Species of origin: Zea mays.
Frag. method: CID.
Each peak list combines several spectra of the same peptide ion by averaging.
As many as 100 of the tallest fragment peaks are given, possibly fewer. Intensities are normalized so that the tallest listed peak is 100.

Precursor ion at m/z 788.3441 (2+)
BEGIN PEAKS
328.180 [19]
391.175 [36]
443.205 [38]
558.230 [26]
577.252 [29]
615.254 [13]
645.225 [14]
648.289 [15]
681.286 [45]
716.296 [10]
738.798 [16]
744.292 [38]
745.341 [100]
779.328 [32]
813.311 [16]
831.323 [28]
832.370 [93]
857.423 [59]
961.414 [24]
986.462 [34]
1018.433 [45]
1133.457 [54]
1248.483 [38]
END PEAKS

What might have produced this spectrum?
VDLDN[+0.9840]GESPAWDEK 99%

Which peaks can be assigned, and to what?
328.180 [b3] | 391.175 [y3] | 443.205 [b4] | 558.230 [b5] | 577.252 [y4] | 615.254 [b6] | 648.289 [y5] | 681.286 [y12++] | 716.296 [a7] | 738.798 [y13++] | 744.292 [b7] | 745.341 [y6] | 779.328 [parent-H2O++] | 813.311 [b8-H2O] | 831.323 [b8] | 832.370 [y7] | 961.414 [y8] | 1018.433 [y9] | 1133.457 [y10] | 1248.483 [y11]

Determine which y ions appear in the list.
y3, y4, y5, y6, y7, y8, y9, y10, y11, y12 and y13.

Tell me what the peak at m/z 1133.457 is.
Peak at m/z 1133.457, assigned y10: the last 10 residues (NGESPAWDEK), charge 1+.

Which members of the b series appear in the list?
b3, b4, b5, b6, b7 and b8.

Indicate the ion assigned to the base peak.
m/z 745.341 = y6; the last 6 residues (PAWDEK), charge 1+.